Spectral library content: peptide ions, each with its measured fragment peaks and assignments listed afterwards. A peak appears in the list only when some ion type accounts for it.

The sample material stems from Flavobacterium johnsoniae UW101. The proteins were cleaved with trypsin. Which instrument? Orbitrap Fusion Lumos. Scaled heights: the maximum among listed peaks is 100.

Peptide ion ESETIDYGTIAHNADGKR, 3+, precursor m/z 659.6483
175.119 30 y1
189.087 17 a2
199.071 37 b2-H2O
217.082 17 b2
328.114 30 b3-H2O
330.166 12 internal TID
360.236 54 y3
399.203 17 y7(2+)
429.161 50 b4-H2O
434.722 15 y8(2+)
570.300 39 y11(2+)
643.321 13 y6-NH3
651.831 80 y12(2+)
700.341 13 y13-H2O(2+)
700.835 20 y13-NH3(2+)
709.345 100 y13(2+)
765.885 31 y14(2+)
766.388 35 y14(2+) 13C
797.401 72 y7
816.408 26 y15(2+)
868.438 95 y8
981.522 24 y9
1082.564 13 y10
1139.591 24 y11
Estimated probability: 0.99

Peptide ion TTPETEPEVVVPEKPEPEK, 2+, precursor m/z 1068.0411
227.103 65 internal PE
310.140 32 internal TPE-H2O
326.171 16 internal PEV
328.150 24 internal TPE
355.198 17 y3-H2O
373.208 25 y3
425.240 16 internal PEVV
429.196 12 b4
457.193 32 internal PETE
524.309 21 internal PEVVV
581.295 15 y5-H2O
599.305 31 y5
727.398 14 y6
953.495 100 y8
966.994 15 y17(2+)
1052.567 23 y9
1151.633 21 y10
1250.700 12 y11
1476.794 86 y13
Estimated probability: 0.99

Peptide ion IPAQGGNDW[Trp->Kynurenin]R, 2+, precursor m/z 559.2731
141.102 20 internal PA-CO
169.097 27 internal PA
175.119 9 y1
183.149 16 a2
200.103 5 internal AQ
211.144 16 b2
264.170 2 b3-H2O
282.181 6 b3
297.156 20 internal PAQ
344.119 1 internal GGND
348.167 8 y2-NH3
354.178 3 internal PAQG
365.194 66 y2
382.245 2 a4
409.681 12 y7-H2O(2+)
410.240 4 b4
418.686 5 y7(2+)
454.206 2 y8(2+)
480.220 3 y3
493.726 2 y9-H2O(2+)
494.219 14 y9-NH3(2+)
502.731 66 y9(2+)
594.263 3 y4
651.284 12 y5
691.279 3 y6-NH3
708.306 83 y6
753.352 10 b8
818.353 6 y7-H2O
819.339 23 y7-NH3
836.364 65 y7
889.392 1 y8-H2O
890.377 5 y8-NH3
907.401 100 y8
987.426 2 y9-NH3
1004.453 34 y9
Estimated probability: 0.90